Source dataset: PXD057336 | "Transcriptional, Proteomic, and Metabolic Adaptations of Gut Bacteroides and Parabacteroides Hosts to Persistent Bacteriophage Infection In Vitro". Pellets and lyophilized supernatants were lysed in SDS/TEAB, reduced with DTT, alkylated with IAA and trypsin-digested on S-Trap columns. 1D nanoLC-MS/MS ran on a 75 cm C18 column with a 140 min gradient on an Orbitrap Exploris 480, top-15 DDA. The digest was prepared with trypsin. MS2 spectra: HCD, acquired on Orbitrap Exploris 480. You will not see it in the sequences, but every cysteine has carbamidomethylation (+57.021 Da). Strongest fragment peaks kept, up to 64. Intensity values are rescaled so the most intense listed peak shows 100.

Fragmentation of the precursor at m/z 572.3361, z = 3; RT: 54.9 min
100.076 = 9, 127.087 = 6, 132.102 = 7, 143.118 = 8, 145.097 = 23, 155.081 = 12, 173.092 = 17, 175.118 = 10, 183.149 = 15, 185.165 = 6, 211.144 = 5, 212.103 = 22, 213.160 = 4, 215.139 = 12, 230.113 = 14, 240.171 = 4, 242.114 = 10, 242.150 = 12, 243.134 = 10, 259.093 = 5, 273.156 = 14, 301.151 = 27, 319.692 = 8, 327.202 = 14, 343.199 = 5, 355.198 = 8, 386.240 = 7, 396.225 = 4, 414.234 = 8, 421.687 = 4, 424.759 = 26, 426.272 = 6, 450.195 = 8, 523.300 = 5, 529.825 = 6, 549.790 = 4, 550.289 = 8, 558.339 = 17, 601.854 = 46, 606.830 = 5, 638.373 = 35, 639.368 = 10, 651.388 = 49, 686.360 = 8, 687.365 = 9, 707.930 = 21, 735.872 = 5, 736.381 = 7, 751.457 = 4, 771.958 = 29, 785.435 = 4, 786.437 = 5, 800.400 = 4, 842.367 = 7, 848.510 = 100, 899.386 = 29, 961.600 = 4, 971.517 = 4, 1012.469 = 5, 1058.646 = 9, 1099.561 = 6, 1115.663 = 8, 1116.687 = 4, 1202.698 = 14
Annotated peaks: 145.10 is a2, 155.08 is b2-H2O, 173.09 is b2, 175.12 is y1, 183.15 is internal PI-CO, 185.17 is internal IV-CO, 211.14 is internal PI, 212.10 is b3-H2O, 213.16 is internal IV, 230.11 is b3, 242.11 is internal SGP, 242.15 is internal GAI, 273.16 is a4, 301.15 is b4, 319.69 is y5²⁺, 343.20 is internal TGAI, 355.20 is internal SGPI, 386.24 is a5, 396.23 is b5-H2O, 414.23 is b5, 424.76 is y7²⁺, 529.83 is y9²⁺, 558.34 is y10²⁺, 601.85 is y11²⁺, 638.37 is y5, 651.39 is y12²⁺, 707.93 is y13²⁺, 751.46 is y6, 771.96 is y15²⁺, 848.51 is y7, 961.60 is y8, 1058.65 is y9, 1115.66 is y10, 1202.70 is y11
First choice: ATGAIVSGPIPLPTHKR - 0.99
Molecular formula: C77H131N23O21; Bond coverage: 12 of 16; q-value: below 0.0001; Neutral mass: 1713.986 Da; Stretches of unproven order: A1-T2, P13-K16